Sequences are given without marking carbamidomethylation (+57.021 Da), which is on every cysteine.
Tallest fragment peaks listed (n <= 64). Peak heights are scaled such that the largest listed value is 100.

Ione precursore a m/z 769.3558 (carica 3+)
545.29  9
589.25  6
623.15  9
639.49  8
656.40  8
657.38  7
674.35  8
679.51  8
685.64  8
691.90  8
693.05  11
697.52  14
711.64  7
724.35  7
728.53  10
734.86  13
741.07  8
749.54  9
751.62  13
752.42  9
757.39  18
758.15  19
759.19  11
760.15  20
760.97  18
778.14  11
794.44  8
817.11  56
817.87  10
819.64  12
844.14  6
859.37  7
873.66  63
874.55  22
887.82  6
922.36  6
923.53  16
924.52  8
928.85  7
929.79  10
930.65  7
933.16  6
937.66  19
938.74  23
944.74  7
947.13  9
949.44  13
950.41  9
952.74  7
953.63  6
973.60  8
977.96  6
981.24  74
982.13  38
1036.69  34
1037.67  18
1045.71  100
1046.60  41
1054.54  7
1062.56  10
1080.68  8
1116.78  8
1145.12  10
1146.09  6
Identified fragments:
794.44,y7+
923.53,y8+ +E
1036.69,y9+ +L
623.15,y11++ +HA
817.11,y14++ +DCL
873.66,y15++ +L
937.66,y16++ +Q
981.24,y17++ +S
1045.71,y18++ +E
674.35,b6+
949.44,b8+ +DC
1062.56,b9+ +L
1080.68,b19++
656.40,b6-H2O+
679.51,y6+ or y12++
924.52,y8+ 13C
950.41,b8+ 13C
1037.67,y9+ 13C
Peptide candidates: {"SEESQLDCLHALEDFALSNK": "almost certain"}
Modified residues: only the fixed ones
Elemental formula: C97H152N26O37S
Theoretical neutral mass: 2305.0532 Da
Intensity explained: 47%
Backbone bonds with an ion: 11 of 19
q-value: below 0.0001
Precursor neutral mass: 2305.046 Da
Order not shown by the fragments: S1-E2, D7-C8, H10-A11, D14-N19

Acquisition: The sample is from Magallana gigas. The sample: material: gill mitochondria; extract: phosphoprotein-enriched mitochondrial proteins. Proteolysis: trypsin. Low-resolution MS/MS; allow 0.5 m/z on fragment masses.